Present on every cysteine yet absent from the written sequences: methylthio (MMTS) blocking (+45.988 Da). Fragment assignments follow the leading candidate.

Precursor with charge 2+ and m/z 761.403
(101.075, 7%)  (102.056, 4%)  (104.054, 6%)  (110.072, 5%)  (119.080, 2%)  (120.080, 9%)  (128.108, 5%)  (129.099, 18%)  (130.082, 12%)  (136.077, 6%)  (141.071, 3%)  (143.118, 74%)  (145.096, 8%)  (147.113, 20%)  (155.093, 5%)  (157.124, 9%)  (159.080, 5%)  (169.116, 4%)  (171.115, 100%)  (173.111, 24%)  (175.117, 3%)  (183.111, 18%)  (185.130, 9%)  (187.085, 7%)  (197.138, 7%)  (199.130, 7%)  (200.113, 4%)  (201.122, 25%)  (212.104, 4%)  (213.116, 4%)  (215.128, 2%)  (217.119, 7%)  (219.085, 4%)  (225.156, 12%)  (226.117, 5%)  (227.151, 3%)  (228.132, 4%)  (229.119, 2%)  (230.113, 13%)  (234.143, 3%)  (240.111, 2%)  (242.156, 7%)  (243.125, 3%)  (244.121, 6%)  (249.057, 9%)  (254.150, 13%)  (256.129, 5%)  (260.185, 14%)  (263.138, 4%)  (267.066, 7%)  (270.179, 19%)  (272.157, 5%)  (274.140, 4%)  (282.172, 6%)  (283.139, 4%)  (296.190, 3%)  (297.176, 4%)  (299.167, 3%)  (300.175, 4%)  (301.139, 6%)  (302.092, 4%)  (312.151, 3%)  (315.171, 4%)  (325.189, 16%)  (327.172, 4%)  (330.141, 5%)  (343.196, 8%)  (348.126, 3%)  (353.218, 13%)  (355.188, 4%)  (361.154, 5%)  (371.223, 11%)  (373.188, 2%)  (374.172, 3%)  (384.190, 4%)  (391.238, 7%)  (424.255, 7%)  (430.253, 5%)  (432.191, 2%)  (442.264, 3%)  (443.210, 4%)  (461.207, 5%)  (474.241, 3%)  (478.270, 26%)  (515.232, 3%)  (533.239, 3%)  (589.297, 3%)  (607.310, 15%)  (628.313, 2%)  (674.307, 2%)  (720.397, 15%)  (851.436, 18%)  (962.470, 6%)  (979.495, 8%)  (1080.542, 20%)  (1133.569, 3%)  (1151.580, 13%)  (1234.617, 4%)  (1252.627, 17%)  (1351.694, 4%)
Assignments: [(102.056, "Imm-E"), (104.054, "Imm-M"), (143.118, "a2"), (147.113, "y1"), (171.115, "b2"), (183.111, "internal-VT-H2O"), (201.122, "internal-VT"), (212.104, "internal-TQ-H2O"), (230.113, "internal-TQ"), (256.129, "internal-TAT-H2O"), (270.179, "b3"), (274.140, "internal-TAT"), (353.218, "b4-H2O"), (361.154, "internal-TQM"), (373.188, "internal-QML"), (374.172, "internal-MLE"), (391.238, "y3"), (424.255, "b5-H2O"), (432.191, "internal-ATQM"), (442.264, "b5"), (461.207, "internal-MLES"), (474.241, "internal-TQML"), (478.270, "y4"), (589.297, "y5-H2O"), (607.310, "y5"), (720.397, "y6"), (851.436, "y7"), (962.470, "y8-NH3"), (979.495, "y8"), (1080.542, "y9"), (1133.569, "y10-H2O"), (1151.580, "y10"), (1234.617, "y11-H2O"), (1252.627, "y11"), (1351.694, "y12")]
Match: AVVTATQMLESMIK
Estimated confidence: 99%
Modifications: none | Theoretical neutral mass: 1520.7942 Da | Measured neutral mass: 1520.791 Da | Order not fixed by the main ion series: A1-V2, M12-I13

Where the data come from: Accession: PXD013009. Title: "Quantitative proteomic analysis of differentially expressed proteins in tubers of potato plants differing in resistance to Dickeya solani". The sample was taken from Solanum tuberosum. Conditions of this sample: material: tuber tissue. Proteolysis: trypsin. The instrument was Q Exactive.